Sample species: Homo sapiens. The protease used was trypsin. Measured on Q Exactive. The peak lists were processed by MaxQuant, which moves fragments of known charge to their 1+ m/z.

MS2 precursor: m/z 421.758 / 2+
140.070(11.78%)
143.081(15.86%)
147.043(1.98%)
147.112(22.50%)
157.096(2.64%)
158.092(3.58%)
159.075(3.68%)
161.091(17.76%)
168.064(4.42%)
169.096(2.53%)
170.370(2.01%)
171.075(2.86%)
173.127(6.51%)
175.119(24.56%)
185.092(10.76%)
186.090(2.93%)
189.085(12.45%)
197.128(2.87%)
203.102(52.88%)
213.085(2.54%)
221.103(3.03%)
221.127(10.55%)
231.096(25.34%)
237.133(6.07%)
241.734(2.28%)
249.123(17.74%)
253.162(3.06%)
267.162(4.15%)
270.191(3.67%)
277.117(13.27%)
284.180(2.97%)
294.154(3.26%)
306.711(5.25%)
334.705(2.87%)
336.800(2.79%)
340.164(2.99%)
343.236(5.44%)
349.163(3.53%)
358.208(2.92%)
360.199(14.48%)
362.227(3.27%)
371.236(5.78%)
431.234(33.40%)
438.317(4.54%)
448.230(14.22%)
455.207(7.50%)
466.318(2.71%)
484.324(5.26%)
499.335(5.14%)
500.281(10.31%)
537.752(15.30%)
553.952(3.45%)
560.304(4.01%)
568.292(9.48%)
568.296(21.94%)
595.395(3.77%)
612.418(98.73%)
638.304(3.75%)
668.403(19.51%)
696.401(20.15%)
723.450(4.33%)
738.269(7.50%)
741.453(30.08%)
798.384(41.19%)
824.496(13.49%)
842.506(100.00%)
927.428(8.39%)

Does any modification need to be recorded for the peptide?
Negative.

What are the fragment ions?
y1 (147.112); a2 (203.102); b2-18 (213.085); b2 (231.096); y5(2+) (306.711); y3 (343.236); y6-18(2+) (362.227); y6(2+) (371.236); y4 (499.335); b4 (500.281); y5-17 (595.395); y5 (612.418); a6 (668.403); b6 (696.401); y6-18 (723.450); y6 (741.453); precursor (842.506)

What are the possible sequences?
TELRPVK [secure]

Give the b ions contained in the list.
b2, b4 and b6.

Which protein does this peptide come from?
Inositol 1,4,5-trisphosphate-gated calcium channel ITPR3 (ITPR3, Q14573), residues 668 to 674.

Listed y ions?
y1, y3, y4, y5 and y6.

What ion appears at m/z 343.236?
m/z 343.236 is assigned as y3, that is, the last 3 residues (PVK), charge 1+.